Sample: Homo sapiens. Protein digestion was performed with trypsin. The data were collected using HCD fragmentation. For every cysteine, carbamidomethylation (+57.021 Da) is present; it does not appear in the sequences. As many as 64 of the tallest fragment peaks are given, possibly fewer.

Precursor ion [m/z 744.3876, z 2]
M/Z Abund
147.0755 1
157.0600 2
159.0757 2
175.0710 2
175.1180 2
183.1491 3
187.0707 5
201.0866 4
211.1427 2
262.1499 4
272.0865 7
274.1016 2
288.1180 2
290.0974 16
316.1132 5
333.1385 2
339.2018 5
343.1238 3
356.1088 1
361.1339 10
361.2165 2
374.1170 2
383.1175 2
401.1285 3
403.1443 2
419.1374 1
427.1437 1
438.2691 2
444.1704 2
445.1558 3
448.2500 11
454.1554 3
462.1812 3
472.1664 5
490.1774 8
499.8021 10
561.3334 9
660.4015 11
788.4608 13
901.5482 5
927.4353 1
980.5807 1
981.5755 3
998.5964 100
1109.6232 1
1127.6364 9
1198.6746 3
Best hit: SSN(deam)AEPLQVLSVSR
Confidence in the match: 99%
Calculated monoisotopic mass: 1486.7627 Da
Precursor mass error: -1.4 ppm
Bonds covered: 12 of 13
Protein: Chymotrypsin-like protease CTRL-1 (CTRL, P40313)
Taxon: Homo sapiens
Measured neutral mass: 1486.761 Da
Peaks accounted for: 147.0755 = a2, 157.0600 = b2-H2O, 159.0757 = internal-N(deam)A-CO, 175.0710 = b2, 175.1180 = y1, 183.1491 = internal-PL-CO, 187.0707 = internal-N(deam)A, 201.0866 = internal-AE, 211.1427 = internal-PL, 262.1499 = y2, 272.0865 = b3-H2O, 274.1016 = internal-SN(deam)A, 290.0974 = b3, 316.1132 = internal-N(deam)AE, 333.1385 = a4, 339.2018 = internal-PLQ, 343.1238 = b4-H2O, 361.1339 = b4, 361.2165 = y3, 403.1443 = internal-SN(deam)AE, 438.2691 = internal-PLQV, 448.2500 = y4, 462.1812 = a5, 472.1664 = b5-H2O, 490.1774 = b5, 499.8021 = y9++, 561.3334 = y5, 660.4015 = y6, 788.4608 = y7, 901.5482 = y8, 927.4353 = b9, 980.5807 = y9-H2O, 981.5755 = y9-NH3, 998.5964 = y9, 1109.6232 = y10-H2O, 1127.6364 = y10, 1198.6746 = y11